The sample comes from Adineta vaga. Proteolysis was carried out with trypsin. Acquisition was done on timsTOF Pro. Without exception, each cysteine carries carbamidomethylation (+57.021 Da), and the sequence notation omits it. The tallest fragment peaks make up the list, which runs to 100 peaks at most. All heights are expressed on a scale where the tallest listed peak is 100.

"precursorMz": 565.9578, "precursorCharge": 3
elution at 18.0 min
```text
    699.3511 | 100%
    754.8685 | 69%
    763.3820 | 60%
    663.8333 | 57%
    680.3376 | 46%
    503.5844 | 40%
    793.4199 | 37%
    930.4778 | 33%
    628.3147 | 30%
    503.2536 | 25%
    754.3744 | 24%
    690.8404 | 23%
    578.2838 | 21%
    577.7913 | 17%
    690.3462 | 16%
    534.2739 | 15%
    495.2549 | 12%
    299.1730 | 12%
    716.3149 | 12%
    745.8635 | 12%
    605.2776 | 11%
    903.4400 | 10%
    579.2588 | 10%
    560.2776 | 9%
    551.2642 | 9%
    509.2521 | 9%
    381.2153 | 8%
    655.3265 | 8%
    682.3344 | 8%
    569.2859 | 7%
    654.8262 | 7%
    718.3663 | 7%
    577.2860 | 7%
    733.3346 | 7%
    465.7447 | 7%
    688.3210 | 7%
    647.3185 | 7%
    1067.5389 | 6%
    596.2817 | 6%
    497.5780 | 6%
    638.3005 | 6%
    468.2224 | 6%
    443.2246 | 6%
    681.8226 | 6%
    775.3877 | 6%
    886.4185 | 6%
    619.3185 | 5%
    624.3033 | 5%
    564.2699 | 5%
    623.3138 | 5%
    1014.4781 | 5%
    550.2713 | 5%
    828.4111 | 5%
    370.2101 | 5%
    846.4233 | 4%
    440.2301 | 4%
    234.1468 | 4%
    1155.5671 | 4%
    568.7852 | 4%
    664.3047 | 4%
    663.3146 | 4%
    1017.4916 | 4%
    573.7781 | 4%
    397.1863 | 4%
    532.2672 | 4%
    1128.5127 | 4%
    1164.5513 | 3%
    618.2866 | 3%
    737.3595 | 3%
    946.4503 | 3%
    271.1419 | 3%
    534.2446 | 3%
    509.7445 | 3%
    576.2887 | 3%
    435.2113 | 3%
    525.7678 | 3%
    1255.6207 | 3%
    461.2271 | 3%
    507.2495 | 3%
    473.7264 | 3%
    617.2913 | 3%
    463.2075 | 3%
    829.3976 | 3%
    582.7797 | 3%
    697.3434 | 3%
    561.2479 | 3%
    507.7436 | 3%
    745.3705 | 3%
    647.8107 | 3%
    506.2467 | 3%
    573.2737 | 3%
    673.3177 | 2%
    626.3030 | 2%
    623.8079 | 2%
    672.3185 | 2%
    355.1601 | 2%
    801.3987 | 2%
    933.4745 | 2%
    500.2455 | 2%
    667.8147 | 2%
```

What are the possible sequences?
  GIQAATSHHLGQNFSK (confidence 99%)

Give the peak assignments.
234.15 -> y2, 381.22 -> y3, 495.25 -> y4, 623.31 -> y5, 680.34 -> y6, 793.42 -> y7, 930.48 -> y8, 465.74 -> y8(2+), 1067.54 -> y9, 534.27 -> y9(2+), 577.79 -> y10(2+), 1255.62 -> y11, 628.31 -> y11(2+), 663.83 -> y12(2+), 699.35 -> y13(2+), 763.38 -> y14(2+), 299.17 -> b3, 370.21 -> b4, 903.44 -> b9, 775.39 -> b15(2+), 663.31 -> y6-17, 525.77 -> y9-17(2+), 568.79 -> y10-18(2+), 654.83 -> y12-18(2+), 655.33 -> y12-17(2+), 690.35 -> y13-18(2+), 690.84 -> y13-17(2+), 754.37 -> y14-18(2+), 754.87 -> y14-17(2+), 886.42 -> b9-17, 443.22 -> b9-18(2+), 560.28 -> prec-17(3+), 271.14 -> internal QAA, 397.19 -> internal ATSH, 463.21 -> internal TSHH

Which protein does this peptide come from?
Bifunctional glutamate/proline--tRNA ligase (EDS130_LOCUS3744, A0A813RCV0, Adineta ricciae), residues 982 to 997 (not unique: other genes encoding it, 14).

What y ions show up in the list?
y2, y3, y4, y5, y6, y7, y8, y9, y10, y11, y12, y13 and y14.